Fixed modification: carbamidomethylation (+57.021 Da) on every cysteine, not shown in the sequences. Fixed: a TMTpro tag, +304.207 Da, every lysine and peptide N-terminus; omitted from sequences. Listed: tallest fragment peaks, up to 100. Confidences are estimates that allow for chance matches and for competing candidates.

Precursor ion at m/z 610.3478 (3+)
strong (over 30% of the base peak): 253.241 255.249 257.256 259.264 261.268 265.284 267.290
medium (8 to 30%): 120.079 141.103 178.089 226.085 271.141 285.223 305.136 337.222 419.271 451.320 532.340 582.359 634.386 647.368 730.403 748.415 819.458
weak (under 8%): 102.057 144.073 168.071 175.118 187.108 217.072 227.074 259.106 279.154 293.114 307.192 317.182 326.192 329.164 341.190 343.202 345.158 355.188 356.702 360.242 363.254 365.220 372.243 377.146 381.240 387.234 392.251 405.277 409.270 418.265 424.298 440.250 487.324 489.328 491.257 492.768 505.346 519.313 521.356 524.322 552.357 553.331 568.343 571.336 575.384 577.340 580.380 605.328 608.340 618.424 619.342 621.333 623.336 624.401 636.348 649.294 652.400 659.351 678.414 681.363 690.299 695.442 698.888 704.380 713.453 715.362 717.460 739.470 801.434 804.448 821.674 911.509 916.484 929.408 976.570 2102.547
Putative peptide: NLDTAVSELMK
Match probability: 90%
Modified residues: only the fixed ones
Molecular formula: C67[13C]14H139N15[15N]4O25S
Calculated monoisotopic mass: 1828.0261 Da
Error: -2.5 ppm
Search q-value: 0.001
Precursor neutral mass: 1828.022 Da
Residues whose order the peaks leave open: N1-L2, S7-E8
Interpreted peaks: 451.320 (y1), 532.340 (b2), 582.359 (y2), 647.368 (b3), 678.414 (y3-NH3), 695.442 (y3), 730.403 (b4-H2O), 748.415 (b4), 801.434 (b5-H2O), 819.458 (b5), 911.509 (y5)

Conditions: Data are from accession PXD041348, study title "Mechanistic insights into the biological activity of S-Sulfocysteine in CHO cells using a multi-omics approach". Sample organism: Cricetulus griseus. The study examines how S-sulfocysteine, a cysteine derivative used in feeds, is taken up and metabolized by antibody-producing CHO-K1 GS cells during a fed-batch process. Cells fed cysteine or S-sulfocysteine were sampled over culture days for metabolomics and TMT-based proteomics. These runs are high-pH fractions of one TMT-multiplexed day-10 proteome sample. Conditions of this sample: run type: fraction series; strain: CHO-K1 GS; material: cells; extract: tryptic peptides, high pH reversed-phase fraction; fraction: fraction 3. The peptides come from proteins digested with trypsin. Which instrument? timsTOF Pro.